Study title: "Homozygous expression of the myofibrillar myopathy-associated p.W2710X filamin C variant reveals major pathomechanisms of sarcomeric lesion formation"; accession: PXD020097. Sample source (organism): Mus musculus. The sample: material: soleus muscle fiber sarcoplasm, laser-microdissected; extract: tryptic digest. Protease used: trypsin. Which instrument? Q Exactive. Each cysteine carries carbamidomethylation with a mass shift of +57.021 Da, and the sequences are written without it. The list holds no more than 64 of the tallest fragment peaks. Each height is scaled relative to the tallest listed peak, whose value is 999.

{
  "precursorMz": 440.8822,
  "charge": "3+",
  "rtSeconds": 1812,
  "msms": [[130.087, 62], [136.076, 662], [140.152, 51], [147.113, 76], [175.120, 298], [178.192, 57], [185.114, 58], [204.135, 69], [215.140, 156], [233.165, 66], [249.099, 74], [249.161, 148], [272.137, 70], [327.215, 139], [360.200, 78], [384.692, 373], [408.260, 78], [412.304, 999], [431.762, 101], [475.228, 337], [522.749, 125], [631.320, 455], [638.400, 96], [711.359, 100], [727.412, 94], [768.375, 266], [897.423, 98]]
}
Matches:
* YIFEHK(+27.99)GNER 0.90
Modified residues: formylation on K6
Elemental formula: C59H85N17O18
Monoisotopic mass: 1319.6258 Da
Precursor error: -0.8 ppm
Intensity explained: 53%
Taxon: Mus musculus
Neutral mass: 1319.625 Da
Residues whose order the peaks leave open: Y1-I2, G7-E9
Fragment ions: 175.120 = y1, 475.228 = y4, 631.320 = y5, 768.375 = y6, 384.692 = y6²⁺, 897.423 = y7, 522.749 = y8²⁺, 249.161 = a2, 136.076 = imm Y